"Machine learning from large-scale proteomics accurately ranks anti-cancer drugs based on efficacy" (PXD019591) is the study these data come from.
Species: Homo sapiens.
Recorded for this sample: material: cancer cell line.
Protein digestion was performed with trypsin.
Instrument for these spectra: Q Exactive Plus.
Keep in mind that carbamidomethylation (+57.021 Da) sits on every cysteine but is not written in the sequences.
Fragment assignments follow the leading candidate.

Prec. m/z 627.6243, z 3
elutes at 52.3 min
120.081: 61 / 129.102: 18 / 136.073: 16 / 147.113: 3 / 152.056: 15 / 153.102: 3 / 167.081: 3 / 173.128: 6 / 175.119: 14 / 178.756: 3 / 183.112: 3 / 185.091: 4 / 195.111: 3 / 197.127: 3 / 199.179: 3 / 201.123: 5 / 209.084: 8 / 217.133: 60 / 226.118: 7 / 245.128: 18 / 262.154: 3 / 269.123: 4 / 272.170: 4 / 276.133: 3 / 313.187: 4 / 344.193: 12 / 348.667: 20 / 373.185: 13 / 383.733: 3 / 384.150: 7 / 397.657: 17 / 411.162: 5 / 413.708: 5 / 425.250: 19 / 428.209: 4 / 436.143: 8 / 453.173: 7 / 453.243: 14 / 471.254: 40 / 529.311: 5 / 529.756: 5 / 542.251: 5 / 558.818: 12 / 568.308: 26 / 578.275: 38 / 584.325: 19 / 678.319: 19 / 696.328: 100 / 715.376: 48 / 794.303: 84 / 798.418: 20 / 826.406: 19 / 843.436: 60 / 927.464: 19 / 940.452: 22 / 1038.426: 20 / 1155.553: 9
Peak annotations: 147.113 -> y1+ | 411.162 -> y3+ | 794.303 -> y7+ | 397.657 -> y7++ | 1038.426 -> y9+ | 471.254 -> b4+ | 568.308 -> b5+ | 715.376 -> b6+ | 843.436 -> b7+ | 129.102 -> y1-H2O+ | 313.187 -> y3-H3PO4+ | 428.209 -> y4-H3PO4+ | 542.251 -> y5-H3PO4+ | 696.328 -> y7-H3PO4+ | 348.667 -> y7-H3PO4++ | 940.452 -> y9-H3PO4+ | 453.243 -> b4-H2O+ | 826.406 -> b7-NH3+ | 413.708 -> b7-NH3++ | 217.133 -> int PF-CO | 226.118 -> int QP | 245.128 -> int PF | 269.123 -> int PGN | 276.133 -> int FQ | 373.185 -> int PFQ | 384.150 -> int PGND | 120.081 -> immonium F
Ranked matches:
* KLNDPFQPFPGNDS(ph)PK | almost certain, 99%
Modified residues: phosphorylation on S14; Theoretical neutral mass: 1879.8506 Da; Precursor mass error: +0.3 ppm; Intensity explained: 70%; Backbone bonds with an ion: 7 of 15; From protein: Epidermal growth factor receptor substrate 15 (EPS15, P42566); Species: Homo sapiens; Measured neutral mass: 1879.851 Da; Specificity: one end was not made by the enzyme